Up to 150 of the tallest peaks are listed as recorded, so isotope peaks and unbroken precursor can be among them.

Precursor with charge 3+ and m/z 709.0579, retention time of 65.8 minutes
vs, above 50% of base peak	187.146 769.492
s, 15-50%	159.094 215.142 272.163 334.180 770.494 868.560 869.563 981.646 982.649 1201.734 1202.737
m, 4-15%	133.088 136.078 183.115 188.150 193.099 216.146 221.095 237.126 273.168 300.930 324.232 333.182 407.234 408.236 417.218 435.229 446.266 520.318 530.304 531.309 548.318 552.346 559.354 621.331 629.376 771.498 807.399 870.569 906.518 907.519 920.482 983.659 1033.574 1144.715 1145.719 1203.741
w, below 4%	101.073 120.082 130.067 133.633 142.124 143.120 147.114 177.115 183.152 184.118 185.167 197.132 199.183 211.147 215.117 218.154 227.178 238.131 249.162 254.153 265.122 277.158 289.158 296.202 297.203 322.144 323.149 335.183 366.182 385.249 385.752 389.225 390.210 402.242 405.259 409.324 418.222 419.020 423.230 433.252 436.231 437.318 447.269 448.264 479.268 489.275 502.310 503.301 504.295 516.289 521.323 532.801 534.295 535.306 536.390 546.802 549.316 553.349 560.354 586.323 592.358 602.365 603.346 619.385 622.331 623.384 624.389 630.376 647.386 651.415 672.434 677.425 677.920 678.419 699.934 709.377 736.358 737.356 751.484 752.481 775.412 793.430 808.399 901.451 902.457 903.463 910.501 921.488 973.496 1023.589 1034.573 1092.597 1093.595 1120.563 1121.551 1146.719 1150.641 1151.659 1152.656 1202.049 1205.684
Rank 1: LDHLLSNLWLLADPTFEK, probability 90%
Modified residues: none | Calculated mass: 2124.1255 Da | Precursor error: +12.4 ppm | Share of listed intensity explained: 11% | Cleavages seen: 12 of 17 | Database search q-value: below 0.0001 | Neutral mass: 2124.152 Da
Fragment ions:
imm(F)	120.082
y1	147.114
imm(W)	159.094
b3	366.182
y3	423.230
b4	479.268
b9^2+	546.802
b5	592.358
b10^2+	603.346
y5	621.331
y5 13C	622.331
y6	736.358
y6 13C	737.356
b7-H2O	775.412
b7	793.430
y7	807.399
y7 13C	808.399
b8	906.518
b8 13C	907.519
y8	920.482
y8 13C	921.488
y9	1033.574
y9 13C	1034.573
b9	1092.597
b9 13C	1093.595
b10	1205.684

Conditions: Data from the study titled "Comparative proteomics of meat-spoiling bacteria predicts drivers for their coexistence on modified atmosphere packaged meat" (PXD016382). Sample details: material: bacterial cells; medium: meat simulation medium; time: exponential growth phase. Proteins were subjected to digestion with trypsin. Run on Q Exactive HF-X, fragmented with HCD.